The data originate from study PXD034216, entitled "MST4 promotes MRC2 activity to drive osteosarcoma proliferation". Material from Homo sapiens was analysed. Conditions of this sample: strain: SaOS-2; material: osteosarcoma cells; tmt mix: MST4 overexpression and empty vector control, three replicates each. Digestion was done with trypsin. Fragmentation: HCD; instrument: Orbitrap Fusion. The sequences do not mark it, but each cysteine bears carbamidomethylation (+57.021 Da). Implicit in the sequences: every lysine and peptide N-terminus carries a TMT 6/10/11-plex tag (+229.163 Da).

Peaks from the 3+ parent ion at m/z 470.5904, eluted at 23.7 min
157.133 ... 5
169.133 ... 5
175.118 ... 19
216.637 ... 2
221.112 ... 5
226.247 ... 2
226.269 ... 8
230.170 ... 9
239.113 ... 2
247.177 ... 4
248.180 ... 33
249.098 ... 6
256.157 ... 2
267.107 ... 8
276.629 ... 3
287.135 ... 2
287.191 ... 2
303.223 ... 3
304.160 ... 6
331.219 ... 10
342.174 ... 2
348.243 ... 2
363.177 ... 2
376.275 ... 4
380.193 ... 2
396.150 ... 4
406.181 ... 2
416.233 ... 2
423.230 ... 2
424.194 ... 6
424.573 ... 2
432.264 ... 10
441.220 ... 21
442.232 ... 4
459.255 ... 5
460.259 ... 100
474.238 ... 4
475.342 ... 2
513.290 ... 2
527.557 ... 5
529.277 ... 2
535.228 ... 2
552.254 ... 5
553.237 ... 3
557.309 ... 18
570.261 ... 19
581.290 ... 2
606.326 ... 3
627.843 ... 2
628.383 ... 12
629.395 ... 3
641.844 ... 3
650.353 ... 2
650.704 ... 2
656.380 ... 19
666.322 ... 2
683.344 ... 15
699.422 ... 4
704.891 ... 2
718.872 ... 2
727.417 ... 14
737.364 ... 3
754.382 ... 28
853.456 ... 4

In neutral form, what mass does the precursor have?
The neutral mass is 1408.749 Da, from (m/z − 1.00728) × 3.

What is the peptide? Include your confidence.
- TEPVALEHER (confidence 99%)

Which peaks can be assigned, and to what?
y1+ 175.118
y2+ 304.160
y3+ 441.220
y3++ 221.112
y4+ 570.261
y5+ 683.344
y5++ 342.174
y6+ 754.382
y7+ 853.456
b1+ 331.219
b2+ 460.259
b3+ 557.309
b4+ 656.380
b5+ 727.417
y2-NH3+ 287.135
y3-NH3+ 424.194
y4-H2O+ 552.254
y4-NH3+ 553.237
y4-H2O++ 276.629
y5-NH3+ 666.322
a1+ 303.223
a2+ 432.264
a4+ 628.383
a5+ 699.422
internal EH-CO 239.113
internal EH-H2O 249.098
internal EH 267.107
internal LEH 380.193
internal EHE 396.150
cleaved tag 230.170

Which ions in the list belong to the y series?
y1, y2, y3, y4, y5, y6 and y7.

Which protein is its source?
Lysophosphatidylserine lipase ABHD12 (ABHD12, Q8N2K0), residues 5 to 14.